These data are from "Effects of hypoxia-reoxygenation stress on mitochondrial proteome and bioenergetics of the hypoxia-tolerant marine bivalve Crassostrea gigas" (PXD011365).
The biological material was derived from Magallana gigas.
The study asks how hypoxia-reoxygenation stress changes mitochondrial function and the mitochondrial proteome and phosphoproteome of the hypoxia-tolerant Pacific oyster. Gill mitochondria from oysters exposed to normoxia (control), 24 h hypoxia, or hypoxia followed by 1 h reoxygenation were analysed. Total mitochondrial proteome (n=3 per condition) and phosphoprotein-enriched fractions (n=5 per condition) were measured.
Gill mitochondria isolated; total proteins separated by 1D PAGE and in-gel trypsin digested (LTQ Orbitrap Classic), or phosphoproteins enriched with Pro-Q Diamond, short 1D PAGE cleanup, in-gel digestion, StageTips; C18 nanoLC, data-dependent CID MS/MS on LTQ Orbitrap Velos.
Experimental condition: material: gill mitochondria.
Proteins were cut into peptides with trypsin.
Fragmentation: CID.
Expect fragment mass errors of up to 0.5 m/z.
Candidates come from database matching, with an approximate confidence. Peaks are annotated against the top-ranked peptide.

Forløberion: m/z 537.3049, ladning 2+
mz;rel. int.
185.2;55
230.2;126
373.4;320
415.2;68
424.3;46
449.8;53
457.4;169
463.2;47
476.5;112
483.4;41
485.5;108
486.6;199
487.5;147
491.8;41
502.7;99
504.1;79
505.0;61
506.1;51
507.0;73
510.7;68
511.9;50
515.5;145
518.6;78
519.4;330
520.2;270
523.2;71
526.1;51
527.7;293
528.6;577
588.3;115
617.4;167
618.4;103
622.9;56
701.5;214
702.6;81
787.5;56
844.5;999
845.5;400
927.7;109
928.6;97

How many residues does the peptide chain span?
Peptide length = 10 residues.

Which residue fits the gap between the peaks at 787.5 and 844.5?
Spacing 57.0 -> glycine (G), residue mass 57.0.

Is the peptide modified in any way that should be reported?
Modifications to report: none.

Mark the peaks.
y3 +PEK at 373.4 | y5 +ML at 617.4 | y7 +GI at 787.5 | y8 +G at 844.5 | b2 +TK at 230.2 | b5 +GGI at 457.4 | b6 +M at 588.3 | b7 +L at 701.5 | b9 +PE at 927.7 | y4 or y9++ at 486.6 | precursor-H2O++ at 528.6 | b7 M+1 at 702.6 | y8 M+1 at 845.5

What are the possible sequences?
TKGGIMLPEK
Confidence: 99%

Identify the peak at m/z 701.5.
The ion observed at m/z 701.5 is b7. It represents the first 7 residues (TKGGIML), charge 1+.